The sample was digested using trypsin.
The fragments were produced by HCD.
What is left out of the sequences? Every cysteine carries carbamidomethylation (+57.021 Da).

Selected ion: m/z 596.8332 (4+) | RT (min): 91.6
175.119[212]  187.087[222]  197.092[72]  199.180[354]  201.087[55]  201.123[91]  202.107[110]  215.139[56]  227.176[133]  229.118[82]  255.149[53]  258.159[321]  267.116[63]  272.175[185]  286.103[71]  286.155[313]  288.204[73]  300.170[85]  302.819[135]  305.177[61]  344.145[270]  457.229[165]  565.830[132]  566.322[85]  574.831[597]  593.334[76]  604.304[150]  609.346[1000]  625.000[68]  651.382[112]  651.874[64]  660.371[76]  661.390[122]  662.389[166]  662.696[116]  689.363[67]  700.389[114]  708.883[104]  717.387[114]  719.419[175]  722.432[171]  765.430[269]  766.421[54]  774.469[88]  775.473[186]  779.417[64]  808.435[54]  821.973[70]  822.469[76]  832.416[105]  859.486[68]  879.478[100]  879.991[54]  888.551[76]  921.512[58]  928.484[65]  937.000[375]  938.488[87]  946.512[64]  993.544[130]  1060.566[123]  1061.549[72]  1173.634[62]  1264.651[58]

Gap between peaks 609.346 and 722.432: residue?
They sit 113.086 apart, and that matches leucine or isoleucine (L/I) (residue mass 113.084).

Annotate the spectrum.
175.119 (y1 +R) | 288.204 (y2 +I) | 609.346 (y5 +PSH) | 305.177 (y5++) | 722.432 (y6 +L) | 859.486 (y7 +H) | 946.512 (y8 +S) | 1060.566 (y9 +N) | 1173.634 (y10 +I) | 651.382 (y11++ +K) | 708.883 (y12++ +D) | 765.430 (y13++ +L) | 821.973 (y14++ +I) | 879.478 (y15++ +D) | 625.000 (y16+++ +D) | 993.544 (y17++ +I) | 662.696 (y17+++) | 700.389 (y18+++ +L) | 286.155 (b2 +VW) | 937.000 (b16++) | 928.484 (b16-NH3++) | 258.159 (a2) | 199.180 (internal LI-CO) | 201.123 (internal ID-CO) | 227.176 (internal LI) | 229.118 (internal ID) | 272.175 (internal WL-CO) | 300.170 (internal WL) | 344.145 (internal IDD) | 457.229 (internal LIDD) | 822.469 (y14++ isotope)

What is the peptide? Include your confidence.
VWLIDDILDKINSHLPSHIR
Estimated confidence: confident, 99%

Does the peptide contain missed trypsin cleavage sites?
Number missed: 1, directly after K10.

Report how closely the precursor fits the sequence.
The error is +1.0 ppm relative to the theoretical m/z of 596.8326.

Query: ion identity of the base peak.
What appears at m/z 609.346 is y5, namely the last 5 residues (PSHIR), charge 1+.